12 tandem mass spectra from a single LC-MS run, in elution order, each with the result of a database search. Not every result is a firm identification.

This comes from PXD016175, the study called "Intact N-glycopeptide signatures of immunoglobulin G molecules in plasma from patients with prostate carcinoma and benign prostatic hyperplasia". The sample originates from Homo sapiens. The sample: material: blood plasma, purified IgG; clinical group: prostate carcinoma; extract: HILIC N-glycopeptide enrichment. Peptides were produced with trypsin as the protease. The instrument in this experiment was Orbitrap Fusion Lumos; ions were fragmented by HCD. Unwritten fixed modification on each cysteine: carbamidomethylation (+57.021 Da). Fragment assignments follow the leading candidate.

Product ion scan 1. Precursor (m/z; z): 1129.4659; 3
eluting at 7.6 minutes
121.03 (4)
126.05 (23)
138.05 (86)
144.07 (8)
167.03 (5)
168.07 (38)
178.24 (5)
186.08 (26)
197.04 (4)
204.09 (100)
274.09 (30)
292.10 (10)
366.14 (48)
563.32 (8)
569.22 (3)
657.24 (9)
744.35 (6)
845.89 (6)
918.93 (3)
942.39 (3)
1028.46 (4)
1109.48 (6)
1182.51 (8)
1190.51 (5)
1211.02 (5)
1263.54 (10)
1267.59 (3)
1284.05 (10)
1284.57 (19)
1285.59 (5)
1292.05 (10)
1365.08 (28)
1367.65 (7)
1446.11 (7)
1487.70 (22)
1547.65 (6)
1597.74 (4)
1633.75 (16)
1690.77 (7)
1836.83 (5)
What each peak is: none
Likeliest peptide: not identified

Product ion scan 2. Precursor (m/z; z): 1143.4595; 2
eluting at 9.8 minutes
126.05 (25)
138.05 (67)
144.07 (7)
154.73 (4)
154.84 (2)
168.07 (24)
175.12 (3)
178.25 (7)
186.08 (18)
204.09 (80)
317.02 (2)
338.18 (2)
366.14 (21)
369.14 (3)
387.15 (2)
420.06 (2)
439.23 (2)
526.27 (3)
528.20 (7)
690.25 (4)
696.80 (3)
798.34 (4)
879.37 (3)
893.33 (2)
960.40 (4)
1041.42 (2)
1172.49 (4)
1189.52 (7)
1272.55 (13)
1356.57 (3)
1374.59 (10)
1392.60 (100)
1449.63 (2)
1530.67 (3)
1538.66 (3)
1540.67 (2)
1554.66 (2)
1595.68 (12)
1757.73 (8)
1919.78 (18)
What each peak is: oxonium HexNAc fragment = 138.05, oxonium HexNAc fragment = 144.07, oxonium HexNAc-2H2O = 168.07, y_1 = 175.12, oxonium HexNAc-H2O = 186.08, oxonium HexNAc = 204.09, y_2 = 338.18, oxonium HexHexNAc = 366.14, b_3-H2O = 369.14, b_3 = 387.15, y_3 = 439.23, y_4 = 526.27, oxonium Hex2HexNAc = 528.20, Y1(2+) = 696.80, Y2(2+) = 798.34, Y3(2+) = 879.37, Y4(2+) = 960.40, Y5(2+) = 1041.42, Y0 = 1189.52, Y1 = 1392.60, Y2 = 1595.68, Y3 = 1757.73, Y4 = 1919.78
Likeliest peptide: EEQYNSTYR plus an N-glycan near 1095 Da; its composition is open, taking the precursor as the M+1 isotope peak
P(correct): 0.90
Also possible: nothing close

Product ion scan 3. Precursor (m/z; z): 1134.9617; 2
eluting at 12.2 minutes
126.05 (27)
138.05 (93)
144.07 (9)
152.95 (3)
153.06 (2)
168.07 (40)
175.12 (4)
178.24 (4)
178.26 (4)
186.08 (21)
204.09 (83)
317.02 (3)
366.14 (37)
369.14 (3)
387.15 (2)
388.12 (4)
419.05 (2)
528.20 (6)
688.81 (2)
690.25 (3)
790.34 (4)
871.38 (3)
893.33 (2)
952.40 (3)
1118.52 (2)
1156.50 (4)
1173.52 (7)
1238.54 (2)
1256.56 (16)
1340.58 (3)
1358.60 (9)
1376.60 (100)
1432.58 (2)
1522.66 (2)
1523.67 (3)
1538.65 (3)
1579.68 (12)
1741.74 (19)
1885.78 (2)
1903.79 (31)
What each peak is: oxonium HexNAc fragment = 138.05, oxonium HexNAc fragment = 144.07, oxonium HexNAc-2H2O = 168.07, y_1 = 175.12, oxonium HexNAc-H2O = 186.08, oxonium HexNAc = 204.09, oxonium HexHexNAc = 366.14, b_3-H2O = 369.14, b_3 = 387.15, oxonium Hex2HexNAc = 528.20, Y1(2+) = 688.81, Y2(2+) = 790.34, Y3(2+) = 871.38, Y4(2+) = 952.40, Y0 = 1173.52, Y1 = 1376.60, Y2 = 1579.68, Y3 = 1741.74, Y4 = 1903.79
Likeliest peptide: EEQYNSTFR plus an N-glycan near 1095 Da; its composition is open
P(correct): 0.90
Also possible: nothing close

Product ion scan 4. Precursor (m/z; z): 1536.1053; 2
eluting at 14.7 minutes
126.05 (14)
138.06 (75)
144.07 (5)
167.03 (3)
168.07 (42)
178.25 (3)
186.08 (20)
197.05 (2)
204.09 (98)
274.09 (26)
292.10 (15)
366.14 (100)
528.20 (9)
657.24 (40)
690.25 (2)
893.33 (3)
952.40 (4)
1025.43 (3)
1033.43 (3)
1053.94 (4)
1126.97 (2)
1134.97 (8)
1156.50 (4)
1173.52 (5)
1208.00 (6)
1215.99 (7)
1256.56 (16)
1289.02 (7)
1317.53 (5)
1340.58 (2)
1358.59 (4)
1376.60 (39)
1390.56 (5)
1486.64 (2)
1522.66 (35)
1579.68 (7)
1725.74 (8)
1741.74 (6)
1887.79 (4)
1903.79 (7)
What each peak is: none
Likeliest peptide: no peptide assigned

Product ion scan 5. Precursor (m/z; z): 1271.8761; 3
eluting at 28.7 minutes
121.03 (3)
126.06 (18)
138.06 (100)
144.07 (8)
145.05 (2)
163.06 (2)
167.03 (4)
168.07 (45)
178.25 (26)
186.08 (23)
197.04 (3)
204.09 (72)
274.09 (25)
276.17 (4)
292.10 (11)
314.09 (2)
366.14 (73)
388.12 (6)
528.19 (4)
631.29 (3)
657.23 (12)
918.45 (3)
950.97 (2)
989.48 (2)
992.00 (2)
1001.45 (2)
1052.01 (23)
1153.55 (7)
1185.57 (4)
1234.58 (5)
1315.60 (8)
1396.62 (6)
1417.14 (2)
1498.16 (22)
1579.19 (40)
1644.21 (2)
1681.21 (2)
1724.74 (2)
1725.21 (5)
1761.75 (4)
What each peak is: oxonium HexNAc fragment = 138.06, oxonium HexNAc fragment = 144.07, oxonium HexNAc-2H2O = 168.07, oxonium HexNAc-H2O = 186.08, oxonium HexNAc = 204.09, oxonium NeuAc-H2O = 274.09, y_2 = 276.17, oxonium NeuAc = 292.10, oxonium HexHexNAc = 366.14, oxonium Hex2HexNAc = 528.19, b_5 = 631.29, oxonium HexHexNAcNeuAc = 657.23, b_8 = 1001.45, Y1(2+) = 1052.01, Y2(2+) = 1153.55, b_10 = 1185.57, Y3(2+) = 1234.58, Y4(2+) = 1315.60, Y5(2+) = 1396.62
Likeliest peptide: KVCQDCPLLAPLN[Glycan:HexNAc4Hex5NeuAc1]DTR
P(correct): 0.90
Also possible: nothing close
Elemental formula: C152H253N29O79S2
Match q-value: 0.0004
Protein: Alpha-2-HS-glycoprotein (AHSG, P02765)
Order not shown by the fragments: K1-D5, C6-L8, L9-A10, P11-D14, T15-R16

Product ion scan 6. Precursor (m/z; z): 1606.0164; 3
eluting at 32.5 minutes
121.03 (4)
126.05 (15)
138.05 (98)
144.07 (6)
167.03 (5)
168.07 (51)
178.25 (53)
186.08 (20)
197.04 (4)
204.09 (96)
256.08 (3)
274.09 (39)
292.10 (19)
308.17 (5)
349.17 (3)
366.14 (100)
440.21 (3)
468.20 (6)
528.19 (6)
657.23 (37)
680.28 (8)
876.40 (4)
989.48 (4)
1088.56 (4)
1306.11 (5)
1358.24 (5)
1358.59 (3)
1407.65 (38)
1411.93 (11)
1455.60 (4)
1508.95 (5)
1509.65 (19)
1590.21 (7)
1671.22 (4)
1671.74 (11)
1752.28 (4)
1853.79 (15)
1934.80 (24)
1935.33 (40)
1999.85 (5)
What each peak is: oxonium HexNAc fragment = 138.05, oxonium HexNAc fragment = 144.07, oxonium HexNAc-2H2O = 168.07, oxonium HexNAc-H2O = 186.08, oxonium HexNAc = 204.09, oxonium NeuAc-H2O = 274.09, oxonium NeuAc = 292.10, b_3 = 308.17, y_3 = 349.17, oxonium HexHexNAc = 366.14, a_4 = 440.21, b_4 = 468.20, oxonium Hex2HexNAc = 528.19, oxonium HexHexNAcNeuAc = 657.23, b_6 = 680.28, b_8 = 876.40, b_9 = 989.48, b_10 = 1088.56, Y0(2+) = 1306.11, Y1(2+) = 1407.65, Y3(2+) = 1590.21, Y5(2+) = 1752.28
Likeliest peptide: LGHCPDPVLVNGEFSSSGPVN[Glycan:HexNAc4Hex5NeuAc2]VSDK
P(correct): 0.90
Also possible: nothing close
Elemental formula: C196H311N37O100S
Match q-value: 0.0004
Protein: C4b-binding protein beta chain (C4BPB, P20851)
Order not shown by the fragments: L1-H3, P5-D6, P7-V8, N11-V22, S23-K25

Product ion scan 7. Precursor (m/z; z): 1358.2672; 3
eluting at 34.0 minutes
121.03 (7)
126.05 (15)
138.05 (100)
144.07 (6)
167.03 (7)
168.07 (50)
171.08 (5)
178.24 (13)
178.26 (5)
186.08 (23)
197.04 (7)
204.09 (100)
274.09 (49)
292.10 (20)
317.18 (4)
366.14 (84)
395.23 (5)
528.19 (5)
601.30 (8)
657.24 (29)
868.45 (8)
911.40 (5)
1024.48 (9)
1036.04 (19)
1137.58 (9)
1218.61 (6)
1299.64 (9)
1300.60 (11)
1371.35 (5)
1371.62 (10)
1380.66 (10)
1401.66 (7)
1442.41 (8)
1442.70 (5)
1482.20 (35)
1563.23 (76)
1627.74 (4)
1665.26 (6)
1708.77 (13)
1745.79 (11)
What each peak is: none
Likeliest peptide: not identified

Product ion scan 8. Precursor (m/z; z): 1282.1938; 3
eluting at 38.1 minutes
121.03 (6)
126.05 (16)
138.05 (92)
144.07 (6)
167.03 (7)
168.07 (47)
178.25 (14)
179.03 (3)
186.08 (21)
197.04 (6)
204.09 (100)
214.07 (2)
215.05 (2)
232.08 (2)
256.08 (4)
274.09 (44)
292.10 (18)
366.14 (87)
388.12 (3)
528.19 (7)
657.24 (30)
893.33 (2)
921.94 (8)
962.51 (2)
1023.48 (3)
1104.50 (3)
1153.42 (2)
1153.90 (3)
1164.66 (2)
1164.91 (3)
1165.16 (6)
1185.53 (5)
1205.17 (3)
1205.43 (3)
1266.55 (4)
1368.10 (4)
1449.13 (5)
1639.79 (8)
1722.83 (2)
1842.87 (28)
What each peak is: none
Likeliest peptide: no peptide assigned

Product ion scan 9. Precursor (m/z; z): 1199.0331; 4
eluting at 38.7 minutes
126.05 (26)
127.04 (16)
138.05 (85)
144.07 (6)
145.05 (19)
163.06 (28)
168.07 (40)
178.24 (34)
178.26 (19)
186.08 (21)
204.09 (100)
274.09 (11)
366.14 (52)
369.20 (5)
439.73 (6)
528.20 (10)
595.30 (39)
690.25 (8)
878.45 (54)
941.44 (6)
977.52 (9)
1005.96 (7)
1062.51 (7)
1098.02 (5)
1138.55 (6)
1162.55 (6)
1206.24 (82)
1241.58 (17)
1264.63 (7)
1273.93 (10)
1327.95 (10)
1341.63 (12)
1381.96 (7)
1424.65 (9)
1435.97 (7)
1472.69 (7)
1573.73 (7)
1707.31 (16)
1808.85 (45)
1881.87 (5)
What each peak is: oxonium HexNAc fragment = 138.05, oxonium HexNAc fragment = 144.07, oxonium HexNAc-2H2O = 168.07, oxonium HexNAc-H2O = 186.08, oxonium HexNAc = 204.09, oxonium HexHexNAc = 366.14, y_3 = 369.20, y_8(2+) = 439.73, oxonium Hex2HexNAc = 528.20, y_5 = 595.30, y_8 = 878.45, y_17(2+) = 941.44, y_9 = 977.52, y_18(2+) = 1005.96, y_19(2+) = 1062.51, y_20(2+) = 1098.02, Y0(3+) = 1138.55, y_21(2+) = 1162.55, Y1(3+) = 1206.24, y_23(2+) = 1241.58, y_12 = 1264.63, Y2(3+) = 1273.93, Y3(3+) = 1327.95, y_25(2+) = 1341.63, Y4(3+) = 1381.96, y_13 = 1424.65, Y5(3+) = 1435.97, Y0(2+) = 1707.31, Y1(2+) = 1808.85, y_17 = 1881.87
Likeliest peptide: SLGNVNFTVSAEALESQELCGTEVPSVPEHGR, glycosylated (about 1378 Da of glycan, composition uncertain), taking the precursor as the M+1 isotope peak
P(correct): 0.90
Also possible: nothing close

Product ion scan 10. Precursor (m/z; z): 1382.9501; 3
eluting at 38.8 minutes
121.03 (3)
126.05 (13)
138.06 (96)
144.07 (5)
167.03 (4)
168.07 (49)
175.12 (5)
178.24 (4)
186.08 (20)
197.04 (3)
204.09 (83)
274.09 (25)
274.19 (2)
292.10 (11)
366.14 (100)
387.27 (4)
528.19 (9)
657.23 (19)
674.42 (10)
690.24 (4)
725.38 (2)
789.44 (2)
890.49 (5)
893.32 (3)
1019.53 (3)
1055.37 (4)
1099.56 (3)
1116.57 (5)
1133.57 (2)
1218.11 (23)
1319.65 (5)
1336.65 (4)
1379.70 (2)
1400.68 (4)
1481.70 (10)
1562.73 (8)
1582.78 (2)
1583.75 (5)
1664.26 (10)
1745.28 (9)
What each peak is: oxonium HexNAc fragment = 138.06, oxonium HexNAc fragment = 144.07, oxonium HexNAc-2H2O = 168.07, y_1 = 175.12, oxonium HexNAc-H2O = 186.08, oxonium HexNAc = 204.09, oxonium NeuAc-H2O = 274.09, y_2 = 274.19, oxonium NeuAc = 292.10, oxonium HexHexNAc = 366.14, y_3 = 387.27, oxonium Hex2HexNAc = 528.19, oxonium HexHexNAcNeuAc = 657.23, y_6 = 674.42, b_7 = 725.38, y_7 = 789.44, y_8 = 890.49, y_9 = 1019.53, b_10 = 1099.56, y_10-NH3 = 1116.57, y_10 = 1133.57, Y1(2+) = 1218.11, Y2(2+) = 1319.65, y_12 = 1379.70, Y3(2+) = 1400.68, Y4(2+) = 1481.70, Y5(2+) = 1562.73
Likeliest peptide: LDAPTNLQFVN[Glycan:HexNAc4Hex5NeuAc1]ETDSTVLVR as its M+1 isotope
P(correct): 0.90
Also possible: nothing close
Elemental formula: C170H277N31O87
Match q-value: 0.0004
Protein: Fibronectin (FN1, P02751)
Order not shown by the fragments: L1-L7, F9-V10, S15-V17

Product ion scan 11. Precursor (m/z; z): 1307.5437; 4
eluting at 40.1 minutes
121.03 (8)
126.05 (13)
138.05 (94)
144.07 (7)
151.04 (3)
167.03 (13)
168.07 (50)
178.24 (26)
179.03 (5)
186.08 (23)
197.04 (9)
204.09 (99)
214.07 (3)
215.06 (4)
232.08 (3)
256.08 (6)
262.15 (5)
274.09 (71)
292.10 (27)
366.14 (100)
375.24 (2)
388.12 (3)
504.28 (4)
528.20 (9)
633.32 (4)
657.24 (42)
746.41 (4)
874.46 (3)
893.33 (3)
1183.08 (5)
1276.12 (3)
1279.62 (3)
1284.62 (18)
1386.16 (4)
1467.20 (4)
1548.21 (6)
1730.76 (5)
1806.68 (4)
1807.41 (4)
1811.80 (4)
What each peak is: oxonium HexNAc fragment = 138.05, oxonium HexNAc fragment = 144.07, oxonium HexNAc-2H2O = 168.07, oxonium HexNAc-H2O = 186.08, oxonium HexNAc = 204.09, y_2 = 262.15, oxonium NeuAc-H2O = 274.09, oxonium NeuAc = 292.10, oxonium HexHexNAc = 366.14, y_3 = 375.24, y_4 = 504.28, oxonium Hex2HexNAc = 528.20, y_5 = 633.32, oxonium HexHexNAcNeuAc = 657.24, y_6 = 746.41, y_7 = 874.46, Y0(2+) = 1183.08, y_11 = 1279.62, Y1(2+) = 1284.62, Y2(2+) = 1386.16, Y3(2+) = 1467.20, Y4(2+) = 1548.21
Likeliest peptide: AALAAFNAQNN[Glycan:HexNAc5Hex6NeuAc3]GSNFQLEEISR as its M+1 isotope
P(correct): 0.90
Also possible: nothing close
Elemental formula: C210H333N39O114
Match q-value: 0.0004
Protein: Alpha-2-HS-glycoprotein (AHSG, P02765)
Order not shown by the fragments: A1-N11, G12-F15, S21-R22

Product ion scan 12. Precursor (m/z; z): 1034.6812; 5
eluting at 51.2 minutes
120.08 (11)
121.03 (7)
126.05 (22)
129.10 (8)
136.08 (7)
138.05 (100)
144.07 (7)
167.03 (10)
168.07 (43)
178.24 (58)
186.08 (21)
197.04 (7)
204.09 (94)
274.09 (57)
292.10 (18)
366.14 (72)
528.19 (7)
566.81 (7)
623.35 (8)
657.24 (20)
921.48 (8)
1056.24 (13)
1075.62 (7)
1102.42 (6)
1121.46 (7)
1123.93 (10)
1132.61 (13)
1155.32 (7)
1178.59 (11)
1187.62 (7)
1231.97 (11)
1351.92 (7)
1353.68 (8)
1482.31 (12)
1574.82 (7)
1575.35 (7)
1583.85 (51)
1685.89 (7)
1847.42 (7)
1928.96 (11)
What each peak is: none
Likeliest peptide: no reliable match